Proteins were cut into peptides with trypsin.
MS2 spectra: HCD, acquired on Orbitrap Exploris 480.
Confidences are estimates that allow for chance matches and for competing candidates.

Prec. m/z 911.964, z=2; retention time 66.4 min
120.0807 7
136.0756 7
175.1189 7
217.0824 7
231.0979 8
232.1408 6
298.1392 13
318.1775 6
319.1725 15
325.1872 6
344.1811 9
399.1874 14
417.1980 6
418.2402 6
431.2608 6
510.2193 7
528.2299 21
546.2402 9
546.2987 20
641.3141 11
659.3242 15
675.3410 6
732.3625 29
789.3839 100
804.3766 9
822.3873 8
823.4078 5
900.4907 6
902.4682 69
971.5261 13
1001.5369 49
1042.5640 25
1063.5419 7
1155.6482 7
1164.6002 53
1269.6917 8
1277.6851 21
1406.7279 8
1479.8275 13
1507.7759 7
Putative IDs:
#1 DTVTELYVLGGEGAVSGR (confidence 99%)
Elemental formula: C78H127N21O29; Theoretical neutral mass: 1821.9109 Da; Backbone bonds with an ion: 15 of 17; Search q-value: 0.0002; Precursor neutral mass: 1821.913 Da
Ions assigned:
136.08	Y immonium
175.12	y1
217.08	b2
231.10	internal TE
232.14	y2
298.14	b3-H2O
319.17	y3
344.18	internal TEL
399.19	b4-H2O
417.20	b4
418.24	y4
528.23	b5-H2O
546.24	b5
546.30	y6
641.31	b6-H2O
659.32	b6
675.34	y7
732.36	y8
789.38	y9
804.38	b7-H2O
822.39	b7
902.47	y10
1001.54	y11
1164.60	y12
1277.69	y13
1406.73	y14
1507.78	y15